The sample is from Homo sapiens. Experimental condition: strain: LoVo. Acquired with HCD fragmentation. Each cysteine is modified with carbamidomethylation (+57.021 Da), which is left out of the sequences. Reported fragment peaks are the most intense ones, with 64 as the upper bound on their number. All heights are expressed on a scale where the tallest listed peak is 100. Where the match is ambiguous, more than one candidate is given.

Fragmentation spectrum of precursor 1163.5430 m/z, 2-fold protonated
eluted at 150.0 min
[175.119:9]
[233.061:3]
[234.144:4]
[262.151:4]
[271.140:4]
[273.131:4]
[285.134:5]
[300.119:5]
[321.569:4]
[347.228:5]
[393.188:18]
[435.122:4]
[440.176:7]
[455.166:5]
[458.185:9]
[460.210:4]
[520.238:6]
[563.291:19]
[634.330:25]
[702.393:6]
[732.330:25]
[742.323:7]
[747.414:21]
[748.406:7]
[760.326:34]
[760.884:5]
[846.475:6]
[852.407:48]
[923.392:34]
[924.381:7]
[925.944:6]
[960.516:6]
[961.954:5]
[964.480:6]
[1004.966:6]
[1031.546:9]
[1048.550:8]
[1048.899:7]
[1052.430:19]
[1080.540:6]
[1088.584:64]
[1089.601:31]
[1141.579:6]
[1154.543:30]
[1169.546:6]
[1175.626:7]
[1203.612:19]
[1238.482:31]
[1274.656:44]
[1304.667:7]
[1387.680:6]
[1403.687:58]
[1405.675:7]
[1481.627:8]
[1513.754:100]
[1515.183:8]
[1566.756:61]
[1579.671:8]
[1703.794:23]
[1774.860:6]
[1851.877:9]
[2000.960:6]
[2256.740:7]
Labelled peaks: [(175.119, "y1+ +R"), (262.151, "y2+ +S"), (393.188, "y3+ +M"), (563.291, "y5+ +GI"), (634.330, "y6+ +A"), (747.414, "y7+ +L"), (846.475, "y8+ +V"), (960.516, "y9+ +N"), (1031.546, "y10+ +A"), (1088.584, "y11+ +G"), (1203.612, "y12+ +D"), (1274.656, "y13+ +A"), (1403.687, "y14+ +E"), (1566.756, "y15+ +Y"), (1703.794, "y16+ +H"), (852.407, "y16++"), (925.944, "y17++ +F"), (1004.966, "y19++ +SA"), (760.326, "b7+"), (923.392, "b8+ +Y"), (1052.430, "b9+ +E"), (1238.482, "b11+ +AD"), (1579.671, "b15+"), (300.119, "b3-H2O+"), (458.185, "b5-H2O+"), (742.323, "b7-H2O+"), (732.330, "a7+"), (1154.543, "precursor-H2O++"), (285.134, "int(FH)")]
Rank 1: STESAFHYEADGANVLAGIMSR (99%)
Modified residues: none; Molecular formula: C99H152N28O35S; Calculated mass: 2325.0696 Da; Mass error: +0.8 ppm; Matched intensity: 67%; Bond coverage: 17 of 21; From protein: Integrin beta-4 (ITGB4, P16144); Position in protein: 262-283